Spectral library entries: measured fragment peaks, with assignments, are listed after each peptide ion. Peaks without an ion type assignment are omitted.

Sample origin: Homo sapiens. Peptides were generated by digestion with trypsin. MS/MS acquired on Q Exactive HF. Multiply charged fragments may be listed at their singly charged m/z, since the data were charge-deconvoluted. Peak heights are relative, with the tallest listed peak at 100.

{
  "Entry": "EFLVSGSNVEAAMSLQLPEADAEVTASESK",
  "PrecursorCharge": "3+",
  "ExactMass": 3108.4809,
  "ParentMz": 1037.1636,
  "mass_to_charge": [1557.732, 1333.606, 1236.563, 1204.579, 1107.523, 1062.517, 933.471, 921.449, 915.454, 850.411, 721.369, 622.304, 613.245, 521.255, 489.269, 450.219, 413.165, 390.201, 372.191, 329.181, 298.138, 277.118, 259.106, 249.123, 242.149, 234.144, 227.103, 201.123, 199.108, 173.128],
  "y": [19, 54, 21, 39, 42, 16, 21, 55, 25, 22, 57, 94, 63, 24, 23, 33, 57, 80, 34, 23, 35, 100, 18, 53, 24, 33, 45, 32, 39, 34],
  "label": ["y15-NH3", "y13", "y12", "b12", "y11", "b10", "b9", "y9", "b9-H2O", "y8", "y7", "y6", "internal-PEADAE", "y5", "b4", "y4", "internal-PEAD", "b3", "b3-H2O", "internal-SLQ", "internal-PEA", "b2", "b2-H2O", "a2", "internal-LQ", "y2", "internal-PE", "internal-SL", "internal-PE-CO", "internal-SL-CO"]
}
Certainty: 0.99

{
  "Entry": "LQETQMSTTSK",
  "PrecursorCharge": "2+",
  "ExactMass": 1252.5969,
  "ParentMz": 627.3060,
  "mass_to_charge": [1012.461, 883.419, 765.346, 654.320, 561.753, 523.271, 436.241, 335.192, 242.150, 234.145, 230.114, 225.124, 147.113],
  "y": [67, 43, 35, 61, 33, 83, 37, 57, 100, 94, 48, 64, 50],
  "label": ["y9", "y8", "y7-NH3", "y6", "y10-H2O++", "y5", "y4", "y3", "b2", "y2", "internal-TQ", "b2-NH3", "y1"]
}
Certainty: 0.99

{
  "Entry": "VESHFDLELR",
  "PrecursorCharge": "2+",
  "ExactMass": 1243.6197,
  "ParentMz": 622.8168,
  "mass_to_charge": [1016.519, 929.484, 792.425, 645.356, 530.331, 417.244, 372.167, 288.203, 285.135, 271.177, 257.141, 229.118, 225.098, 207.087, 201.123, 197.104, 175.119, 158.092],
  "y": [18, 36, 100, 38, 51, 5, 7, 47, 9, 9, 6, 14, 36, 5, 30, 14, 29, 8],
  "label": ["y8", "y7", "y6", "y5", "y4", "y3", "internal-SHF", "y2", "internal-HF", "y2-NH3", "internal-HF-CO", "b2", "internal-SH", "internal-SH-H2O", "a2", "internal-SH-CO", "y1", "y1-NH3"]
}
Certainty: 0.99

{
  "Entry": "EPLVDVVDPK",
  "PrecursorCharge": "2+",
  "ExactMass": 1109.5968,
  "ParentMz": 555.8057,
  "mass_to_charge": [771.430, 672.356, 536.273, 421.244, 359.192, 328.188, 314.171, 244.166, 227.102, 226.155, 215.102, 213.160, 211.144, 209.093, 199.107, 187.108, 185.165, 147.113],
  "y": [7, 14, 5, 6, 5, 10, 8, 100, 4, 15, 13, 7, 5, 13, 4, 11, 32, 19],
  "label": ["y7", "y6", "b5-H2O", "b4-H2O", "y3", "internal-LVD", "internal-VDV", "y2", "b2", "y2-H2O", "internal-VD", "internal-LV", "internal-PL", "b2-H2O", "a2", "internal-VD-CO", "internal-LV-CO", "y1"]
}
Certainty: 0.99

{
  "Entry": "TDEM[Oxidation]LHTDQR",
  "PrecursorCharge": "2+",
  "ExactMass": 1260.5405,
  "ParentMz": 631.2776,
  "mass_to_charge": [769.395, 656.313, 638.299, 519.250, 429.160, 418.208, 354.138, 346.124, 328.656, 303.178, 286.150, 217.082, 189.087, 175.119],
  "y": [26, 47, 7, 18, 7, 8, 5, 10, 6, 100, 8, 21, 8, 22],
  "label": ["y6", "y5", "y5-H2O", "y4", "b4-CH4SO", "y3", "internal-HTD", "b3", "y5++", "y2", "y2-NH3", "b2", "a2", "y1"]
}
Certainty: 0.99

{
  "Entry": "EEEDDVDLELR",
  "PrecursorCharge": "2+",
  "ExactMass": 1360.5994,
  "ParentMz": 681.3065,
  "mass_to_charge": [1103.518, 1085.503, 974.471, 859.449, 744.424, 645.354, 530.327, 417.245, 400.218, 288.202, 271.172, 259.091, 245.076, 243.133, 241.081, 231.097, 227.066, 215.138, 175.118, 158.092],
  "y": [34, 10, 32, 50, 54, 100, 75, 14, 8, 63, 10, 12, 11, 10, 50, 37, 10, 16, 39, 12],
  "label": ["y9", "y9-H2O", "y8", "y7", "y6", "y5", "y4", "y3", "y3-NH3", "y2", "y2-NH3", "b2", "internal-ED", "internal-LE", "b2-H2O", "a2", "internal-ED-H2O", "internal-LE-CO", "y1", "y1-NH3"]
}
Certainty: 0.99